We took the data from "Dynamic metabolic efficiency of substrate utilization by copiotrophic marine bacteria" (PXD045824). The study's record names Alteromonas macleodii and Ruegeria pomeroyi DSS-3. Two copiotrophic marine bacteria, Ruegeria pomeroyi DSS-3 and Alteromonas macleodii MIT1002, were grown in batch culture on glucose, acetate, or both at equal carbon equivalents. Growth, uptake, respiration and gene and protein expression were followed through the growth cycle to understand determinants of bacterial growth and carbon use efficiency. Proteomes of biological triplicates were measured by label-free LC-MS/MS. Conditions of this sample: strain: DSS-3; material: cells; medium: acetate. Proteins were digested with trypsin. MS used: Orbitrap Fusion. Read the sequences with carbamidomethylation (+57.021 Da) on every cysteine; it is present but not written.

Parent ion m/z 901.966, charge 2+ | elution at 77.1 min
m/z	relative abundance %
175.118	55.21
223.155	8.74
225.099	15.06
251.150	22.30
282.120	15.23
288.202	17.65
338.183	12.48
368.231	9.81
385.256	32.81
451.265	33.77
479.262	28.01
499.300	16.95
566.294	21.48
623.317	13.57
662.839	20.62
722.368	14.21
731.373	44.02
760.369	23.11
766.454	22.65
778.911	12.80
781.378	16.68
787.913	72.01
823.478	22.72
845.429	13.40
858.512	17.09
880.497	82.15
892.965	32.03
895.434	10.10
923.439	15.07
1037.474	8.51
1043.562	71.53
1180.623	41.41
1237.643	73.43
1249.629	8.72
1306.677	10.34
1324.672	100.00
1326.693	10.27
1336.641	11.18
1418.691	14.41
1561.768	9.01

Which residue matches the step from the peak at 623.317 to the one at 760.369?
They sit 137.052 apart, and that matches histidine (H) (residue mass 137.059).

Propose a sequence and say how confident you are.
IDLHSGHYGGPGLNPLR, confident, 99%

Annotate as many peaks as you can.
175.118: y(1), 223.155: int(LH-CO), 225.099: int(HS), 251.150: int(LH), 282.120: int(HSG), 288.202: y(2), 338.183: int(LHS), 368.231: y(3)-NH3, 385.256: y(3), 451.265: a(4), 479.262: b(4), 499.300: y(4), 566.294: b(5), 623.317: b(6), 662.839: y(13) 2+, 722.368: y(14)-H2O 2+, 731.373: y(14) 2+, 760.369: b(7), 766.454: y(7), 778.911: y(15)-H2O 2+, 787.913: y(15) 2+, 823.478: y(8), 845.429: y(16) 2+, 880.497: y(9), 892.965: precursor-H2O 2+, 923.439: b(8), 1037.474: b(10), 1043.562: y(10), 1180.623: y(11), 1237.643: y(12), 1306.677: y(13)-H2O, 1324.672: y(13), 1418.691: b(14)

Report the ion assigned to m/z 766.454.
The peak at m/z 766.454 belongs to y(7), i.e. the last 7 residues (PGLNPLR), charge 1+.